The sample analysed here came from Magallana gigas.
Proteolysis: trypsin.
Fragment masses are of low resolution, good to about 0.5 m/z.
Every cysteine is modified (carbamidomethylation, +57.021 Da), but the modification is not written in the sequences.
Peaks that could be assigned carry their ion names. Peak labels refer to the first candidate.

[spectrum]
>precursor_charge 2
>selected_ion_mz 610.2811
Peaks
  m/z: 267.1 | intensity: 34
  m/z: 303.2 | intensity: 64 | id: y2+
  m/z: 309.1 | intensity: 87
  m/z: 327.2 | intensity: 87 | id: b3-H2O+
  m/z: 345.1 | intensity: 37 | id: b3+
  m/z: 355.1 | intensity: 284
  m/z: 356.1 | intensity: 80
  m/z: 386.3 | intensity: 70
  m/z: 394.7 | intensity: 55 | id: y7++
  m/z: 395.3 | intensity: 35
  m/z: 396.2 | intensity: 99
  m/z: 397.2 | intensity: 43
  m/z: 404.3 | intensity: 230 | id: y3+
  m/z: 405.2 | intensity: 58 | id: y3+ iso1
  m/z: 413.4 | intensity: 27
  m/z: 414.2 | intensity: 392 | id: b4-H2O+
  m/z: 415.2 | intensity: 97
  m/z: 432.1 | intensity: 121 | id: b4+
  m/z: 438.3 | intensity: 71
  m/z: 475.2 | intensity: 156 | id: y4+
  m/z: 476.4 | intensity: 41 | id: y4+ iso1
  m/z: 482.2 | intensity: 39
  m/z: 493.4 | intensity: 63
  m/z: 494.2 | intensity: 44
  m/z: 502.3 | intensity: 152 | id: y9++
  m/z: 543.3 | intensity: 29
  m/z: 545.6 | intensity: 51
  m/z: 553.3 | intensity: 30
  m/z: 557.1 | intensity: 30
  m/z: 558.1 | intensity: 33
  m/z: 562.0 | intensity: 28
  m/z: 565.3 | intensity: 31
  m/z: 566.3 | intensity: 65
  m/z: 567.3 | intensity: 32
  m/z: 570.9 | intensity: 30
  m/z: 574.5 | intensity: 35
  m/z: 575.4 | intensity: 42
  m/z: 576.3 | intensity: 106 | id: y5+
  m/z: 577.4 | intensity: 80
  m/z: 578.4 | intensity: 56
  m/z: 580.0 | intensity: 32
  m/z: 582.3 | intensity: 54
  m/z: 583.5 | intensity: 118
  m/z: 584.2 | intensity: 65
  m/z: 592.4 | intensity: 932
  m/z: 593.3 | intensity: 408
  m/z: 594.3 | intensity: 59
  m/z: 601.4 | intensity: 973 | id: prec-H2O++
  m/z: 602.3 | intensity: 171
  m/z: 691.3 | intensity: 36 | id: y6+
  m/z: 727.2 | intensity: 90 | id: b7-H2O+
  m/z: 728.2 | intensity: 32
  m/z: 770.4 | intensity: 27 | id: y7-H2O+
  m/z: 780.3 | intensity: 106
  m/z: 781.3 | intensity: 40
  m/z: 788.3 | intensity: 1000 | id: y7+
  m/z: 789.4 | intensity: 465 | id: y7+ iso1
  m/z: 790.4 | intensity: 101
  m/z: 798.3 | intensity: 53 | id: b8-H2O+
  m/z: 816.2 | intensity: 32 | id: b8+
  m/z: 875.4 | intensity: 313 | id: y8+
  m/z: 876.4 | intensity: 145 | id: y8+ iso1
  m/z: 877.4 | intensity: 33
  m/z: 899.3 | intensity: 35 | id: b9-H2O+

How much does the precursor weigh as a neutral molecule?
Mass (neutral) 1218.548 Da, computed as (m/z − 1.00728) × 2.

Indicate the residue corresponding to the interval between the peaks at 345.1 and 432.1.
Measured gap 87.0 versus residue mass 87.0: a match to serine (S).

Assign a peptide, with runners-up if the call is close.
ESQSPDTATQR
Posterior probability: 0.99

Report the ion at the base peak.
m/z 788.3 corresponds to y7+, i.e. the last 7 residues (PDTATQR), charge 1+.

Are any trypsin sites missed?
No missed cleavages.